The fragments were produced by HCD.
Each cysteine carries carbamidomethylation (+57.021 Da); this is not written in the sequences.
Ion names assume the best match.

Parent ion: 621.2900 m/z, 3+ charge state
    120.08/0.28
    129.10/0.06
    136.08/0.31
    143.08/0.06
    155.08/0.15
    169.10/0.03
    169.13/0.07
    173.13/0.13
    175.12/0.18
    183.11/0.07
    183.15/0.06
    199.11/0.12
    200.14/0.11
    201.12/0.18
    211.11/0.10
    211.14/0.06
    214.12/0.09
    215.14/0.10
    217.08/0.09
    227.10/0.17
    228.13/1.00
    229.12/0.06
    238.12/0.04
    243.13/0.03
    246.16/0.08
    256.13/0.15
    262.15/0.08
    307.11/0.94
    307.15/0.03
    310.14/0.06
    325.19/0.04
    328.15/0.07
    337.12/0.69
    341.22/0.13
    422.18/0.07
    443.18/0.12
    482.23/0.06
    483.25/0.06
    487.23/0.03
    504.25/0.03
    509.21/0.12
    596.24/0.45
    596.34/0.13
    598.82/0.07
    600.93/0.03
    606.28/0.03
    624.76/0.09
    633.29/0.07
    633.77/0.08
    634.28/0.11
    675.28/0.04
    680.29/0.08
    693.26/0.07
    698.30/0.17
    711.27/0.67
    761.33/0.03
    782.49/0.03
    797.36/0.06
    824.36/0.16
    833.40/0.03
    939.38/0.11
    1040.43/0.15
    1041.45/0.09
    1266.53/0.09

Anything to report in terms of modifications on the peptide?
No, none.

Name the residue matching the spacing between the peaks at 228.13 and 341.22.
Subtraction gives 113.09, which matches the residue mass of leucine or isoleucine (L/I) (113.08).

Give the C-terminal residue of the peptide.
Arginine [R].

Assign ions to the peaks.
m/z 228.13: b2
m/z 711.27: y6
m/z 596.24: y5
m/z 201.12: internal DI-CO
m/z 175.12: y1
m/z 227.10: internal PE
m/z 824.36: y7
m/z 155.08: internal PG
m/z 256.13: internal PGT
m/z 1040.43: y9
m/z 596.34: b6
m/z 341.22: b3
m/z 509.21: y4
m/z 443.18: internal PETD
m/z 199.11: internal TP
m/z 939.38: y8
m/z 200.14: a2
m/z 211.11: b2-NH3
m/z 217.08: internal TD
m/z 624.76: y11-H2O++
m/z 1266.53: y11
m/z 633.77: y11++
m/z 262.15: y2
m/z 422.18: y3
m/z 693.26: y6-H2O
m/z 328.15: internal TPE
m/z 183.15: internal IP-CO
m/z 482.23: internal PGTPE
m/z 310.14: internal TPE-H2O
m/z 211.14: internal IP
m/z 229.12: internal DI
m/z 325.19: internal NIP
m/z 675.28: y12-H2O++
m/z 238.12: internal PGT-H2O
m/z 761.33: y14++

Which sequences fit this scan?
INIPGTPETDIDSSCSR
Confidence in the match: almost certain

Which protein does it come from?
Adhesion G protein-coupled receptor F5 (ADGRF5, Q8IZF2), residues 410 to 426.

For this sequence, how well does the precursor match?
A theoretical m/z of 621.2914 puts the error at -2.2 ppm.

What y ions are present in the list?
y1, y2, y3, y4, y5, y6, y7, y8, y9, y11 and y14.